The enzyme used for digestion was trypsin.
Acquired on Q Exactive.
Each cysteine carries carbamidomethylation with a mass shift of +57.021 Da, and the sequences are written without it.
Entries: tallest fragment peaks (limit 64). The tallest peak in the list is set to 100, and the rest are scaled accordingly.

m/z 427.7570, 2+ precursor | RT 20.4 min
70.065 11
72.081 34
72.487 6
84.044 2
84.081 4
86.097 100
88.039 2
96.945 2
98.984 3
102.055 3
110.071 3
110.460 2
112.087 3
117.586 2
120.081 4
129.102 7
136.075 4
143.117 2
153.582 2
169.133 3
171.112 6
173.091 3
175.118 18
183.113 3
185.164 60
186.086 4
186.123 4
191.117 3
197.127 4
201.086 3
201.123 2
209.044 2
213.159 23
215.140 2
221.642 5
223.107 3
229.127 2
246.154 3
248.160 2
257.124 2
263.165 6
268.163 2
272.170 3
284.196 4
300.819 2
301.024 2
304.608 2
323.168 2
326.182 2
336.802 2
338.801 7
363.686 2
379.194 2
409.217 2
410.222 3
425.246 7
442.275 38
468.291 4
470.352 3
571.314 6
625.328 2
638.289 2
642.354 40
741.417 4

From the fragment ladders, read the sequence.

From precursor m/z 427.7570 and charge 2+, the neutral mass comes to 853.499 Da.

The y ions, taken from the C-terminus, build up from water plus a proton (19.018):
y1 175.118: +156.100 = R
y2 246.154: +71.036 = A
y4 442.275: +196.121 = a gap consistent with P + V
y5 571.314: +129.039 = E
y6 642.354: +71.040 = A
y7 741.417: +99.063 = V
MH+ minus the last y ion: 113.09 = L/I

b ions in order from the N-terminus, measured from a proton (1.007):
b2 213.159: +212.152 = a gap consistent with L/I + V
b3 284.196: +71.037 = A

So far the sequence reads LVAE[196.121]AR, with masses in place of the unread parts. L is written for L/I.

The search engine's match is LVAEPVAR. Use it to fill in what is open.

196.121 = PV (calculated 196.121)
Peptide mass: 853.502 Da (calculated).

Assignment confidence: confident, 99%
Matched peaks:
- imm L/I, 86.097
- a2, 185.164
- y6, 642.354
- y4, 442.275
- imm V, 72.081
- b2, 213.159
- y1, 175.118
- imm P, 70.065
- y4-17, 425.246
- y5, 571.314
- VA internal, 171.112
- y4^2, 221.642
- PV internal, 197.127
- b3, 284.196
- y7, 741.417
- AE internal, 201.086
- PV-28 internal, 169.133
- imm R-17, 112.087
- AE-28 internal, 173.091
- y2, 246.154
- imm E, 102.055
- VA-28 internal, 143.117
- y2-17, 229.127
- imm E-18, 84.044
- y6-17, 625.328
- PVA internal, 268.163